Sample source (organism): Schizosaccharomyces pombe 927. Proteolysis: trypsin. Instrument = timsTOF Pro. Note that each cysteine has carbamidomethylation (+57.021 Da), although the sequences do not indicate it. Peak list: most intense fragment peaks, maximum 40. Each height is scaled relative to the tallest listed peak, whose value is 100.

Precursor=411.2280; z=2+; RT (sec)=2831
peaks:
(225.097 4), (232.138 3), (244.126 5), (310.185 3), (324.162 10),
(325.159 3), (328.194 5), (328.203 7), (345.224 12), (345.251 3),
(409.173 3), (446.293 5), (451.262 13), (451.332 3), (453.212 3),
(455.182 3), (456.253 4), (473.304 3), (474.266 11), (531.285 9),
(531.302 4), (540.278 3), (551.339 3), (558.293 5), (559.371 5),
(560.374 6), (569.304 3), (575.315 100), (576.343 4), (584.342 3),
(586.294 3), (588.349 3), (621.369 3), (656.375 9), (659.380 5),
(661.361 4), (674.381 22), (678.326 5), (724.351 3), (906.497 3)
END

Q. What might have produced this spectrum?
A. FVTELGR
Chance of being right: 99%

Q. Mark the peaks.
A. {"232.138": "y2", "328.194": "y3-NH3", "345.224": "y3", "456.253": "y4-H2O", "474.266": "y4", "558.293": "y5-NH3", "575.315": "y5", "656.375": "y6-H2O", "674.381": "y6"}

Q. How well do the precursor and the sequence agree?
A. Calculated m/z: 411.2294; error: -3.5 ppm.